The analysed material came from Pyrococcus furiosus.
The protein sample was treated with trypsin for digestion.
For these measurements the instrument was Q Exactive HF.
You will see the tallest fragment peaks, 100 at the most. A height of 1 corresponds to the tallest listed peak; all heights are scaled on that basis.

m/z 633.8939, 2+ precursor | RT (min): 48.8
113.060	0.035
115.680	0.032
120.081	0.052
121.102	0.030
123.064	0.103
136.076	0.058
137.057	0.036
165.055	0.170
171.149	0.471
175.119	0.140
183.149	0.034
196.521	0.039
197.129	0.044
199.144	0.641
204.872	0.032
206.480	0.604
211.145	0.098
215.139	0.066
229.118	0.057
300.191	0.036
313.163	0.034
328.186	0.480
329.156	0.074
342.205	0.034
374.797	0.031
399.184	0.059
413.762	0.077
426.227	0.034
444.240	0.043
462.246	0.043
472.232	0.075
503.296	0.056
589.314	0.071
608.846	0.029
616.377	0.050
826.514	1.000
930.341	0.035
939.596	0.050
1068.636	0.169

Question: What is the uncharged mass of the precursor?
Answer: From (m/z − 1.00728) × 2 we get 1265.773 Da.

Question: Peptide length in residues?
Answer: Residues: 12.

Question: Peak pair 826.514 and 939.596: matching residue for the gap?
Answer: Gap of 113.082 observed, consistent with residue mass 113.084 for leucine or isoleucine (L/I).

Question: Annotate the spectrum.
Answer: 175.119 [y1], 503.296 [y5], 616.377 [y6], 826.514 [y8], 413.762 [y8++], 939.596 [y9], 1068.636 [y10], 199.144 [b2], 328.186 [b3], 171.149 [a2], 300.191 [a3], 183.149 [internal-IP-CO], 211.145 [internal-IP], 229.118 [internal-VE], 342.205 [internal-VEI]

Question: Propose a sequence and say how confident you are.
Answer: VVEIPLLSGIAR 99%

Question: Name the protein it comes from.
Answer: DUF473 domain-containing protein (PF0014, Q8U4R0), residues 2 to 13.

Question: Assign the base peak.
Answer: What appears at m/z 826.514 is y8, namely the last 8 residues (PLLSGIAR), charge 1+.

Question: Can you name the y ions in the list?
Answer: y1, y5, y6, y8, y9 and y10.

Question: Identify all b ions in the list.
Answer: b2 and b3.